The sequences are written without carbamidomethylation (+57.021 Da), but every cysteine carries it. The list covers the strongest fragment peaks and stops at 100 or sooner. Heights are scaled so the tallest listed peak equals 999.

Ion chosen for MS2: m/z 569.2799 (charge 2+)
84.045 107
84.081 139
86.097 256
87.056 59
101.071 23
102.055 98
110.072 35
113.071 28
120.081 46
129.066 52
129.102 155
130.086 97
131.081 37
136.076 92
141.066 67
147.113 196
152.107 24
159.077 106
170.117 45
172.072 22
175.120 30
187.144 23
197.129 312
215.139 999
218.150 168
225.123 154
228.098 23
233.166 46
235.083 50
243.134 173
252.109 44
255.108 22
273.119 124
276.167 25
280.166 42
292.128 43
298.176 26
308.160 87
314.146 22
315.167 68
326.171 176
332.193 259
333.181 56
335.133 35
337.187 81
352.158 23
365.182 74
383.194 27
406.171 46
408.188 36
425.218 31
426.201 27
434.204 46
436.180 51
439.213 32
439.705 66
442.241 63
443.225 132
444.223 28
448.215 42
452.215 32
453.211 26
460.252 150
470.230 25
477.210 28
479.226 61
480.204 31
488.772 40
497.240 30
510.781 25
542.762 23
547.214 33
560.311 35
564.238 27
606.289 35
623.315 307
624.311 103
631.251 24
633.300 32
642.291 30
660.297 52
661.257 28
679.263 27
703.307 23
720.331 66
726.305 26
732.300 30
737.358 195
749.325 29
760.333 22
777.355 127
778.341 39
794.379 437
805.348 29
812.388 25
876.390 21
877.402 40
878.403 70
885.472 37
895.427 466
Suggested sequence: ELTGNYQNAK, confident, 99%
PTMs: none
Chemical formula: C48H76N14O18
Calculated mass: 1136.5462 Da
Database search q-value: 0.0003
Neutral mass: 1136.545 Da
Residues the ladder does not order: E1-L2
Fragment ions:
147.113 → y1
218.150 → y2
332.193 → y3
460.252 → y4
623.315 → y5
737.358 → y6
794.379 → y7
895.427 → y8
448.215 → y8^2
243.134 → b2
129.102 → y1-H2O
130.086 → y1-NH3
315.167 → y3-NH3
442.241 → y4-H2O
443.225 → y4-NH3
606.289 → y5-NH3
720.331 → y6-NH3
777.355 → y7-NH3
878.403 → y8-NH3
439.213 → y8-H2O^2
439.705 → y8-NH3^2
225.123 → b2-H2O
326.171 → b3-H2O
383.194 → b4-H2O
497.240 → b5-H2O
660.297 → b6-H2O
102.055 → a1
215.139 → a2
131.081 → internal-TG-CO
141.066 → internal-TG-H2O
159.077 → internal-TG
172.072 → internal-GN
255.108 → internal-TGN-H2O
273.119 → internal-TGN
292.128 → internal-YQ
314.146 → internal-QNA
335.133 → internal-GNY
406.171 → internal-NYQ
436.180 → internal-TGNY
477.210 → internal-YQNA
84.045 → immonium E-H2O
84.081 → immonium K-NH3
86.097 → immonium L/I
87.056 → immonium N
101.071 → immonium Q
136.076 → immonium Y

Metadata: Organism(s): Segatella baroniae B14. Recorded for this sample: strain: B14; material: cells; medium: M2-B. Protease: trypsin. Acquired on Q Exactive HF with HCD.